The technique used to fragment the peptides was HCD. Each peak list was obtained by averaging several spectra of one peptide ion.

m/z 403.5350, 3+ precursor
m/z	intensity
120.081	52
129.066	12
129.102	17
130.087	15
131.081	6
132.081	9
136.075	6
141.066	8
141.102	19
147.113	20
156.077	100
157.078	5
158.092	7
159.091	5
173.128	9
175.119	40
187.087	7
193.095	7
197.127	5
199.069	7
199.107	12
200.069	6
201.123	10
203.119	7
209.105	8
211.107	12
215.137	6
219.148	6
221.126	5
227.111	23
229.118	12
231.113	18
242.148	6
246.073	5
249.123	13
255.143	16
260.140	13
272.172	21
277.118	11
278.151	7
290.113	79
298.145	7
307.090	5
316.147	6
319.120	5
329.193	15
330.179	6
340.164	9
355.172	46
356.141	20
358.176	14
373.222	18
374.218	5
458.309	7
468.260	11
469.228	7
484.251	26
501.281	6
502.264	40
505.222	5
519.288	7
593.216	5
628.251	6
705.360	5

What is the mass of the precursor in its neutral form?
Using (m/z − 1.00728) × 3, the mass is 1207.583 Da.

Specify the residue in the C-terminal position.
Histidine, symbol H.

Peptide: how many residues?
12 residues in total.

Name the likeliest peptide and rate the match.
GTNPEELIGAAH
Probability: 0.99

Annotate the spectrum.
131.081 a2, 141.066 b2-H2O, 156.077 y1, 157.078 y1+i, 209.105 y2-H2O, 227.111 y2, 242.148 int(IGA), 298.145 y3, 355.172 y4, 356.141 int(PEE), 468.260 y5, 469.228 int(PEEL), 628.251 b6

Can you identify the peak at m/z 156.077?
m/z 156.077: y1, the last residue (H), charge 1+.

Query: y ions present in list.
y1, y2, y3, y4 and y5.

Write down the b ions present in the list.
b6.

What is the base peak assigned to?
The ion at m/z 156.077 is y1, corresponding to the last residue (H), charge 1+.